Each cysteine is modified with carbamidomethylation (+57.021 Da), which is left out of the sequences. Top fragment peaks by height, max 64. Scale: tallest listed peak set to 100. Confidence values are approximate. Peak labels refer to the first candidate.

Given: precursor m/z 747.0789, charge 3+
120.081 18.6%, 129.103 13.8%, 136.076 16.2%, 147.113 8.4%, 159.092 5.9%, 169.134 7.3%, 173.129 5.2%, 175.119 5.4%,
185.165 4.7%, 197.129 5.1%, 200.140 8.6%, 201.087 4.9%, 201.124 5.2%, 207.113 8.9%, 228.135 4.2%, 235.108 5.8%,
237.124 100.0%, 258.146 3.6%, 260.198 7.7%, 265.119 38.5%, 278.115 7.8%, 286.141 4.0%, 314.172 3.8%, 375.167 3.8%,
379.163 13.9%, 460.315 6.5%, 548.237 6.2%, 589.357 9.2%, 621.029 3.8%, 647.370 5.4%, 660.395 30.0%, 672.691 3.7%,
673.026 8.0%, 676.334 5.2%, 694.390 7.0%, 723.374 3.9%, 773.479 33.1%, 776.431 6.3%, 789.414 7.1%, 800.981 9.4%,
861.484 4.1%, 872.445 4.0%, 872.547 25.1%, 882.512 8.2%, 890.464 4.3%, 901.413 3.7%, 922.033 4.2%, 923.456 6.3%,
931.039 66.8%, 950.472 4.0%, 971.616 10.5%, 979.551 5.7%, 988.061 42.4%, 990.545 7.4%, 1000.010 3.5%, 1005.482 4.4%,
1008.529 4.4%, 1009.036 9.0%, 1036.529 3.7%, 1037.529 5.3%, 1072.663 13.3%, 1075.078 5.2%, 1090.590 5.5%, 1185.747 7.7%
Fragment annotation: y1+ 147.113, y2+ 260.198, y4+ 460.315, y5+ 589.357, y6+ 660.395, y7+ 773.479, y8+ 872.547, y9+ 971.616, y10+ 1072.663, y11+ 1185.747, y15++ 800.981, y16++ 882.512, y17++ 931.039, y17+++ 621.029, y18++ 988.061, b2+ 265.119, b3+ 379.163, b16++ 890.464, y1-H2O+ 129.103, y17-H2O++ 922.033, y18-NH3++ 979.551, a2+ 237.124, internal-TV-CO 173.129, internal-AE 201.087, internal-TV 201.124, internal-YN 278.115, internal-LAE 314.172, internal-YNP 375.167, internal-PYTAD 548.237, internal-PYTADK 676.334, imm(Y) 136.076
Possible identities:
#1 TYNPYTADKLTVVLAESLLK - very high
PTMs: none; Calculated mass: 2238.2148 Da; Error: +0.1 ppm; Bonds covered: 14 of 19; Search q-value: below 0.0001

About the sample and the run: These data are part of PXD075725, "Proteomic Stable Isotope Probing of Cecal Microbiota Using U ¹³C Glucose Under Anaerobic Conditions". Experimental condition: organism: mouse cecal microbiota; treatment: 100% U-13C glucose labelling; medium: deoxygenated M9 medium with 0.3 g/L sodium thioglycolate; setting: anaerobic incubation. Protein cleavage by trypsin. These are HCD spectra acquired on Orbitrap Fusion Lumos.